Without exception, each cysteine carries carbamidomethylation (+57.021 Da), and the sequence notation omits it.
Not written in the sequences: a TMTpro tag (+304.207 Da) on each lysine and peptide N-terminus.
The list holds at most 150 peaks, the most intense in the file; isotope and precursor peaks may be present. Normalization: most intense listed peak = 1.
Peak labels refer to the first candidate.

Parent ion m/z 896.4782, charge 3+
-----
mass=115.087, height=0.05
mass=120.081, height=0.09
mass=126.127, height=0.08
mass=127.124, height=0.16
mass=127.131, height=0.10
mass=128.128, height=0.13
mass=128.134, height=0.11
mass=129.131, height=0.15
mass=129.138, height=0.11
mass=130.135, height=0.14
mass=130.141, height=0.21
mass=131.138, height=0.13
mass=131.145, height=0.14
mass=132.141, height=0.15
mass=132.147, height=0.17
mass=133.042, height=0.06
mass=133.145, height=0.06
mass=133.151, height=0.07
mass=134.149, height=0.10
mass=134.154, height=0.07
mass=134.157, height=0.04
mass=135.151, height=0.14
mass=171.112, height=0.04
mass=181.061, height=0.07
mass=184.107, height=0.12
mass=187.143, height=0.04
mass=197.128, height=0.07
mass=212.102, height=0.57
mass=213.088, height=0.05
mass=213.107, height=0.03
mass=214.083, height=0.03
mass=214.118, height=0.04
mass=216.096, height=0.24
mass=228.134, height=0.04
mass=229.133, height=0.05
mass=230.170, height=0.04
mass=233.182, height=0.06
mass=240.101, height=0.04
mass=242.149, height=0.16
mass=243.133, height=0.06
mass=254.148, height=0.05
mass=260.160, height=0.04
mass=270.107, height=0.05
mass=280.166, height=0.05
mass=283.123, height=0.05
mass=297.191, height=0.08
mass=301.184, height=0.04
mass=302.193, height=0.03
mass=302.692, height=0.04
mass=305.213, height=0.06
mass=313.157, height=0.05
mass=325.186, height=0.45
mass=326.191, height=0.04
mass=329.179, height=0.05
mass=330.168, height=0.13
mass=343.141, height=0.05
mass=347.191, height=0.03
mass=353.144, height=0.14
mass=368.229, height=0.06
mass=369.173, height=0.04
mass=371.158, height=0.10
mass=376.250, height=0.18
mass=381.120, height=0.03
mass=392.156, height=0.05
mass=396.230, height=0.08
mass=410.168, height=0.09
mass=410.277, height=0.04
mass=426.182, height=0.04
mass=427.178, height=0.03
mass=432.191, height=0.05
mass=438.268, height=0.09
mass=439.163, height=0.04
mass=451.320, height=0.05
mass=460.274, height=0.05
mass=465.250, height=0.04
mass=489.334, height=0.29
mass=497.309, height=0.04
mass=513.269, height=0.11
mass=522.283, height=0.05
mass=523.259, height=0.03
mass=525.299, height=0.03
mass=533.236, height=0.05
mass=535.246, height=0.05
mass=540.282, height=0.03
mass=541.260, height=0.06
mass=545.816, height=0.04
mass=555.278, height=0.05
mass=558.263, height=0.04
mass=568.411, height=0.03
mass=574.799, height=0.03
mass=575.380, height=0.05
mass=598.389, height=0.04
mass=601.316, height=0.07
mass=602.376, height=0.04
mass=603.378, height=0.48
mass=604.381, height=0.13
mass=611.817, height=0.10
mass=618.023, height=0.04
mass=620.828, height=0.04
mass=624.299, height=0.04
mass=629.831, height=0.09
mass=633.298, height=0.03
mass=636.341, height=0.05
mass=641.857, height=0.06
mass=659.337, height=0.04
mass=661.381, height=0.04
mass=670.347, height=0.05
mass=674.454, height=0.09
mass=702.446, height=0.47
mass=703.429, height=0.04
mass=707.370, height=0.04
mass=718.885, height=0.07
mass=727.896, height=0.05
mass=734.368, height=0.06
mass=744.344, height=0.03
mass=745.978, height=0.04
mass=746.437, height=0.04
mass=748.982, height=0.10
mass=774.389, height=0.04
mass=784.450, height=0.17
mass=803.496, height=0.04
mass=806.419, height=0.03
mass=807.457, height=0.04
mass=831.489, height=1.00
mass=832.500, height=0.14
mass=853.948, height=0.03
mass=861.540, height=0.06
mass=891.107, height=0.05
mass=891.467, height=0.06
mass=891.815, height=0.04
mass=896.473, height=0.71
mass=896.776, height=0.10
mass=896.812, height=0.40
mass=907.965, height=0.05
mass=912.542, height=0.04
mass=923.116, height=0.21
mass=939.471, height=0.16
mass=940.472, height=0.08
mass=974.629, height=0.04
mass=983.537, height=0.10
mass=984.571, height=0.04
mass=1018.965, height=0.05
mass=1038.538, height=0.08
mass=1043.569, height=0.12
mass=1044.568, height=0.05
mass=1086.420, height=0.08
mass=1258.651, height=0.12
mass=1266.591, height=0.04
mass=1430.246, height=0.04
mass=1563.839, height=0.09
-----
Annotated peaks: 260.160 is y2 | 347.191 is y3 | 460.274 is y4 | 784.450 is y7 | 376.250 is b1 | 489.334 is b2 | 603.378 is b3 | 702.446 is b4 | 831.489 is b5 | 1043.569 is b7 | 1258.651 is b10 | 242.149 is y2-H2O | 243.133 is y2-NH3 | 329.179 is y3-H2O | 330.168 is y3-NH3 | 575.380 is a3 | 674.454 is a4 | 803.496 is a5 | 896.473 is precursor+++ | 216.096 is internal-GTG | 270.107 is internal-PDG | 325.186 is internal-PNI | 371.158 is internal-PDGT | 432.191 is internal-GLTC | 438.268 is internal-PNII | 525.299 is internal-PNIIS | 541.260 is internal-PDGTGL | 133.042 is imm(C(cam)) | 305.213 is tag ion | 126.127 is tag reporter | 127.124 is tag reporter | 127.131 is tag reporter | 128.128 is tag reporter | 128.134 is tag reporter | 129.131 is tag reporter | 129.138 is tag reporter | 130.135 is tag reporter | 130.141 is tag reporter | 131.138 is tag reporter | 131.145 is tag reporter | 132.141 is tag reporter | 132.147 is tag reporter | 133.145 is tag reporter | 133.151 is tag reporter | 134.149 is tag reporter | 134.154 is tag reporter | 134.157 is tag reporter | 135.151 is tag reporter | 326.191 is internal-PNI iso1 | 604.381 is b3 iso1 | 896.812 is precursor+++ iso1 | 1044.568 is b7 iso1
Plausible peptides:
#1 ALNVEPDGTGLTCSLAPNIISQL (good)
Mods: only the fixed ones; Calculated mass: 2686.4172 Da; Explained intensity: 58%; Bonds covered: 11 of 22; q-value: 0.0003; Source protein: Peroxiredoxin-5, mitochondrial (PRDX5, P30044); Order not shown by the fragments: P6-D7, G8-G10, L11-A16, P17-I19, Q22-L23

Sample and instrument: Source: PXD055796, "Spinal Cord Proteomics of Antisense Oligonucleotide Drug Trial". The biological material was derived from Homo sapiens. Conditions of this sample: run type: fraction series; material: spinal cord tissue; extract: high-pH reversed-phase peptide fraction; fraction: 87. The proteins underwent trypsin digestion. Fragmentation was carried out by HCD, with Orbitrap Astral as the instrument.